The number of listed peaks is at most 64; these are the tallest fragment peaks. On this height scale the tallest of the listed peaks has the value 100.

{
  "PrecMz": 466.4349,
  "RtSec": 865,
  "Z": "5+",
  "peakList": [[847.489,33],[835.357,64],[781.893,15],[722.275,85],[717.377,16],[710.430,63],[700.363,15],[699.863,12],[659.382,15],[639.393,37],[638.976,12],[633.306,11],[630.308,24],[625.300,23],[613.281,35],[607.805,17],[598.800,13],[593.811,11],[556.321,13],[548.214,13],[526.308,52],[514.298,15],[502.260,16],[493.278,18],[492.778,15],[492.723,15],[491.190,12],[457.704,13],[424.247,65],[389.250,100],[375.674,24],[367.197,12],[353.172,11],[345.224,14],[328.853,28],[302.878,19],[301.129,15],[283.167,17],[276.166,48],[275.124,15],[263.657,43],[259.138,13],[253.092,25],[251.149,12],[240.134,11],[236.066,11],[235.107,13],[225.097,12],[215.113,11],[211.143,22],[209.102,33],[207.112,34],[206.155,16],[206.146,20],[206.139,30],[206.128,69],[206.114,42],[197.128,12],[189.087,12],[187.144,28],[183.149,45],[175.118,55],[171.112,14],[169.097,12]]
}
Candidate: [Acetyl]-KSGVTDHYALDDHHALHLTR [highly likely]
Chemical formula: C101H154N32O32; Monoisotopic mass: 2327.1407 Da; Mass error: -1.1 ppm; Cleavages seen: 14 of 19; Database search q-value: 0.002; Measured neutral mass: 2327.138 Da
Peak identities: [(389.250, "y3"), (424.247, "y7++"), (710.430, "y6"), (175.118, "y1"), (526.308, "y4"), (276.166, "y2"), (263.657, "y4++"), (639.393, "y5"), (613.281, "b6-NH3"), (207.112, "internal-YA-CO"), (209.102, "internal-HA"), (847.489, "y7"), (328.853, "y8+++"), (253.092, "internal-DH"), (375.674, "b7-NH3++"), (630.308, "b6"), (493.278, "y8++ isotope"), (283.167, "y7+++"), (607.805, "y10++"), (492.778, "y8++"), (275.124, "internal-HH"), (700.363, "y12++ isotope"), (301.129, "internal-HY"), (492.723, "b9-NH3++"), (171.112, "b1"), (259.138, "y2-NH3"), (235.107, "internal-YA"), (598.800, "y10-H2O++"), (251.149, "internal-LH"), (638.976, "y16+++"), (699.863, "y12++"), (225.097, "internal-DH-CO"), (367.197, "y9+++"), (240.134, "b2-H2O")]

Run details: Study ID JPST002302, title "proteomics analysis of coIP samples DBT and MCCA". Organism: Mus musculus. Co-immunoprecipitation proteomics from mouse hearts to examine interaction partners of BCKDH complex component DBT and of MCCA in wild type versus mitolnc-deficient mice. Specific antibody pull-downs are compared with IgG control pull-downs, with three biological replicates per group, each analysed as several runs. Sample conditions: treatment: anti-MCCA antibody pull-down. Proteins were subjected to digestion with trypsin. Fragmentation by HCD; spectra measured on Q Exactive.